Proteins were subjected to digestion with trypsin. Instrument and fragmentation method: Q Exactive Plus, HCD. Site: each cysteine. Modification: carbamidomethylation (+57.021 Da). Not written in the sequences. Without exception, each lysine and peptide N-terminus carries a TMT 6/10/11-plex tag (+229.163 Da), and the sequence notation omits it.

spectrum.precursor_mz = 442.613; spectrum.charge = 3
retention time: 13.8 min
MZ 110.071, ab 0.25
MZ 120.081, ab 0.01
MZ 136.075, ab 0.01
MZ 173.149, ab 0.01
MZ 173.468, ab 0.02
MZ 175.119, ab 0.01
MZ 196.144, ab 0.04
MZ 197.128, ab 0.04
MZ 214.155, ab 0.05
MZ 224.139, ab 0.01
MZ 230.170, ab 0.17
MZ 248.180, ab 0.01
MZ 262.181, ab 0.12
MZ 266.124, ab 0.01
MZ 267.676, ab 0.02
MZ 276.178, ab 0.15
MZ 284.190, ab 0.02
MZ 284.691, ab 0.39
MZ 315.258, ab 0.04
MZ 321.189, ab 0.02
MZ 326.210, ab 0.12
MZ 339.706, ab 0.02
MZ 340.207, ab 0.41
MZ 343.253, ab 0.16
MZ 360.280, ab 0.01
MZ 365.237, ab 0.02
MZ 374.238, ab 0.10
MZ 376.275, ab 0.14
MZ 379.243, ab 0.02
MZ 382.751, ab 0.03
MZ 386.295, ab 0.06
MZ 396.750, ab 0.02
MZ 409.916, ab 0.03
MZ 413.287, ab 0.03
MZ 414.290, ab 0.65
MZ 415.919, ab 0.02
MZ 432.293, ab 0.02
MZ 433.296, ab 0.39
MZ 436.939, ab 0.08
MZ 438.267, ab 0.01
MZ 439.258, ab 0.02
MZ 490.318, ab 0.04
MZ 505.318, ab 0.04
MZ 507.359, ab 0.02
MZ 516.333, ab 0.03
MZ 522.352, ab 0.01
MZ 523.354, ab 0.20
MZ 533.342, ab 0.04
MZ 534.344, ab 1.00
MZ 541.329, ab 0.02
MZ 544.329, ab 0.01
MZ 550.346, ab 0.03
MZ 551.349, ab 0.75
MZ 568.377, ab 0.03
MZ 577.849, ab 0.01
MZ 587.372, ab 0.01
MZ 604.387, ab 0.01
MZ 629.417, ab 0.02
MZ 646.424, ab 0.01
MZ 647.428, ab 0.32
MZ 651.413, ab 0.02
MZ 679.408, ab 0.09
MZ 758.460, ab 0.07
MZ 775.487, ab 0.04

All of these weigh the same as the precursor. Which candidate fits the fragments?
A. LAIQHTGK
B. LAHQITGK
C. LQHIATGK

Answer: B
Matching b and y ions: 7 for A, 13 for B and 6 for C.

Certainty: confident
Annotated peaks:
376.275 y1
433.296 y2
534.344 y3
267.676 y3++
647.428 y4
775.487 y5
343.253 b1
414.290 b2
551.349 b3
276.178 b3++
679.408 b4
340.207 b4++
396.750 b5++
516.333 y3-H2O
629.417 y4-H2O
758.460 y5-NH3
379.243 y5-H2O++
533.342 b3-H2O
438.267 b6-H2O++
315.258 a1
386.295 a2
523.354 a3
651.413 a4
436.939 prec-NH3+++
266.124 int. HQ
110.071 Imm-H
230.170 intact tag